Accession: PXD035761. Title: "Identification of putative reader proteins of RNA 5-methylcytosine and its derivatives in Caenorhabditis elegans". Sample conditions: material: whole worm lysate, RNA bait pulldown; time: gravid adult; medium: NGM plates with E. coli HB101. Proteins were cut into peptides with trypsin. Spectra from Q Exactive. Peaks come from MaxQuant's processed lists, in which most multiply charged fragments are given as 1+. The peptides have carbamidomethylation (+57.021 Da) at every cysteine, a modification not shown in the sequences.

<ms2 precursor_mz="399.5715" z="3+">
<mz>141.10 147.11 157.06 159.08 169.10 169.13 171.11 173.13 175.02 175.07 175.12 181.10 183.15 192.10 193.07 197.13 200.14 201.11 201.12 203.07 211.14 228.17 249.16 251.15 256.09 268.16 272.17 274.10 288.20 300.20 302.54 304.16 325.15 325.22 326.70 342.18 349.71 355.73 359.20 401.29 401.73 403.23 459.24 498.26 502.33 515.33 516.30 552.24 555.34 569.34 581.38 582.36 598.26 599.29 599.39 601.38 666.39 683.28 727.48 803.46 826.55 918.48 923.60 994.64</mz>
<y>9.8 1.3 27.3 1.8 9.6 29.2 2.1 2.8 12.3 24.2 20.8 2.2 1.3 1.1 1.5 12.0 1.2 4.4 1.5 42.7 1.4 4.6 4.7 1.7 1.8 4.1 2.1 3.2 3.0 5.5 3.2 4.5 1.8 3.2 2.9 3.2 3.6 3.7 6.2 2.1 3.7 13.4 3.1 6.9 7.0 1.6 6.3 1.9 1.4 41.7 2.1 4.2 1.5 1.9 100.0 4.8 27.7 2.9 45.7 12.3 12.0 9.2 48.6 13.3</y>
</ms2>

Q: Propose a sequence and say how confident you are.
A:
1. SDAPVKPTLLR	secure

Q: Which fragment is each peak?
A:
599.39 → y5
923.60 → y8
727.48 → y6
203.07 → b2
169.13 → PV-CO internal
175.07 → a2
175.12 → y1
994.64 → y9
826.55 → y7
197.13 → PV internal
141.10 → AP-CO internal
169.10 → AP internal
502.33 → y4
300.20 → y5^2
228.17 → VK internal
582.36 → y5-NH3
268.16 → APV internal
355.73 → y6-NH3^2
274.10 → b3
325.22 → PVK internal
288.20 → y2
581.38 → y5-H2O
401.29 → y3
256.09 → b3-H2O
555.34 → y10^2

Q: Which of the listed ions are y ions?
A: y1, y2, y3, y4, y5, y6, y7, y8, y9 and y10.

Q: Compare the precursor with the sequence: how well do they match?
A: Calc. m/z 399.5714, error +0.2 ppm.

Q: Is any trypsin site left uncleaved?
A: It has none.

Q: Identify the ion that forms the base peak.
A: The ion y5 gives the peak at m/z 599.39; it corresponds to the last 5 residues (PTLLR), charge 1+.